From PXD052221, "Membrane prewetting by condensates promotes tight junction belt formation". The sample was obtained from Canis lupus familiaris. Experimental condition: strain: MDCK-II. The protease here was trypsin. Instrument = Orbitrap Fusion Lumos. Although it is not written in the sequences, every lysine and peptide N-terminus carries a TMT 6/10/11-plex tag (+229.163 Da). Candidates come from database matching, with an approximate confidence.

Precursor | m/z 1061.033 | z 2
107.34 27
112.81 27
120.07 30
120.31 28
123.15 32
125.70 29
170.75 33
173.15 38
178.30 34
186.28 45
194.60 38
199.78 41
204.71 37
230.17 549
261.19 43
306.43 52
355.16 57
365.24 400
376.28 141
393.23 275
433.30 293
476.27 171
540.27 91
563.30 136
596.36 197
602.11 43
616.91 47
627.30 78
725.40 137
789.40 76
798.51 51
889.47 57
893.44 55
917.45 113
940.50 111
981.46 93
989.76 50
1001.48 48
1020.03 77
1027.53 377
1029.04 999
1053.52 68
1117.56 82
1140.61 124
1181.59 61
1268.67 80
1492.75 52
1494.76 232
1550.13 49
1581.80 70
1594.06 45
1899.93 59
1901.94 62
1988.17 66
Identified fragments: 230.17 -> cleaved tag | 355.16 -> internal PEQ | 365.24 -> a1 | 376.28 -> y1 | 393.23 -> b1 | 433.30 -> y2 | 476.27 -> b2-CH4SO | 540.27 -> b2 | 563.30 -> b3-CH4SO | 596.36 -> y3 | 627.30 -> b3 | 725.40 -> y4 | 789.40 -> b5-CH4SO | 940.50 -> y6 | 981.46 -> b6 | 1027.53 -> y7 | 1029.04 -> prec-CH4SO 2+ | 1140.61 -> y8 | 1268.67 -> y9 | 1494.76 -> y11 | 1581.80 -> y12
Leading candidate: YM[Oxidation]SPEQISSQEYGK
Estimated probability: 99%
Molecular formula: C87[13C]8H147N19[15N]2O31S
Calculated mass: 2120.0502 Da
Explained intensity: 74%
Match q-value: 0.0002
Precursor neutral mass: 2120.051 Da
Residues the ladder does not order: P4-E5, S9-Q10